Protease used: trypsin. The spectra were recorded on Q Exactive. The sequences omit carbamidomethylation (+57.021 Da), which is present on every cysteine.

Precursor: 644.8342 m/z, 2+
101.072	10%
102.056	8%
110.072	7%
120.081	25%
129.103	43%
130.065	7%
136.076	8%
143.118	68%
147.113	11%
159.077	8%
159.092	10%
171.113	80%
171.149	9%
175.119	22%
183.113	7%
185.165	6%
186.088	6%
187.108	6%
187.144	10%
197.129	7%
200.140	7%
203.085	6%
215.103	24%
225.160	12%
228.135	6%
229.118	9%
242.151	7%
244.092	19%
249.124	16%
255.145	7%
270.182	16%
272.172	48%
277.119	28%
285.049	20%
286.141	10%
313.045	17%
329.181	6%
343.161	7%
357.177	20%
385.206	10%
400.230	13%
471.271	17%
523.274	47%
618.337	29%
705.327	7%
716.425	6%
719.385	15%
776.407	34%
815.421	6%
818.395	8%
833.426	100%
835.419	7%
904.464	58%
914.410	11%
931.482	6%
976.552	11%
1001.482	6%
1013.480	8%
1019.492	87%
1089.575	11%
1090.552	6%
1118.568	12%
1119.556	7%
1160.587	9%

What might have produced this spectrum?
GLVDAGGTFAQPR
Confidence: 99%

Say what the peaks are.
y1 at 175.119; y2 at 272.172; y3 at 400.230; y4 at 471.271; y5 at 618.337; y6 at 719.385; y7 at 776.407; y8 at 833.426; y9 at 904.464; y10 at 1019.492; y11 at 1118.568; b2 at 171.113; b3 at 270.182; b4 at 385.206; y2-NH3 at 255.145; y8-H2O at 815.421; y10-H2O at 1001.482; a2 at 143.118; int(GT) at 159.077; int(AGG) at 186.088; int(VD-CO) at 187.108; int(VD) at 215.103; int(DAG) at 244.092; int(TF) at 249.124; int(VDA) at 286.141; int(VDAG) at 343.161; immonium Q at 101.072; immonium F at 120.081

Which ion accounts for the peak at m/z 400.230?
You are looking at y3 at m/z 400.230, which corresponds to the last 3 residues (QPR), charge 1+.

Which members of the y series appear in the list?
y1, y2, y3, y4, y5, y6, y7, y8, y9, y10 and y11.